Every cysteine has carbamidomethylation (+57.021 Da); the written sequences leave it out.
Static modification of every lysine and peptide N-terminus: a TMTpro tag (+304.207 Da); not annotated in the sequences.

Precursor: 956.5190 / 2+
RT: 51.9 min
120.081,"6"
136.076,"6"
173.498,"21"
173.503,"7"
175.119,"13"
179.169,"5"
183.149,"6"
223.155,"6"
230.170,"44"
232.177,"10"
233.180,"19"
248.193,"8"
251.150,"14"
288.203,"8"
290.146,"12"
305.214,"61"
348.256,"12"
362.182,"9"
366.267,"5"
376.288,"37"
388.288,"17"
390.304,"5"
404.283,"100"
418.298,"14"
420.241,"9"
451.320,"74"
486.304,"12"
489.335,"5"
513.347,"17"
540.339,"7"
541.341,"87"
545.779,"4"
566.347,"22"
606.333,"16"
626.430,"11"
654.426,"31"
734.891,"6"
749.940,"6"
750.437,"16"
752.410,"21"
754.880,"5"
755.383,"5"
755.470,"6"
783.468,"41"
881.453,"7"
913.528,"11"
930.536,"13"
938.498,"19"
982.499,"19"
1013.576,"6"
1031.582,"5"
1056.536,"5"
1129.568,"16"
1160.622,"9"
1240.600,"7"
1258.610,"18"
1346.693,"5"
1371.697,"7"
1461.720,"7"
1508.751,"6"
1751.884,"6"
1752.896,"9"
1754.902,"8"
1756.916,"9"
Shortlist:
1. VHIEFTEGEDK | firm, 99%
PTMs: only the fixed ones
Formula: C73[13C]14H136N16[15N]4O27
Calculated mass: 1911.0235 Da
Bonds covered: 9 of 10
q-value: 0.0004
Source protein: Vigilin (Hdlbp, Q9Z1A6)
Protein positions: 397-407
Measured neutral mass: 1911.023 Da
Order taken from the database: G8-E9
Peak assignments:
* 120.081 = immonium F
* 223.155 = internal-HI-CO
* 251.150 = internal-HI
* 305.214 = whole tag
* 376.288 = a1
* 404.283 = b1
* 451.320 = y1
* 513.347 = a2
* 541.341 = b2
* 566.347 = y2
* 626.430 = a3
* 654.426 = b3
* 752.410 = y4
* 754.880 = y10++
* 755.383 = y10++ M+1
* 755.470 = a4
* 783.468 = b4
* 881.453 = y5
* 930.536 = b5
* 982.499 = y6
* 1013.576 = b6-H2O
* 1031.582 = b6
* 1129.568 = y7
* 1160.622 = b7
* 1240.600 = y8-H2O
* 1258.610 = y8
* 1346.693 = b9
* 1371.697 = y9
* 1461.720 = b10
* 1508.751 = y10

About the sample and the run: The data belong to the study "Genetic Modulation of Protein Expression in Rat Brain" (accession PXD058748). Species: Rattus norvegicus. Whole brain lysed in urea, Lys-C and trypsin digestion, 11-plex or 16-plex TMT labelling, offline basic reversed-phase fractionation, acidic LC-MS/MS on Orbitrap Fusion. Sample conditions: material: whole brain. The proteins were cleaved with trypsin. Spectra were recorded on Orbitrap Fusion using HCD fragmentation.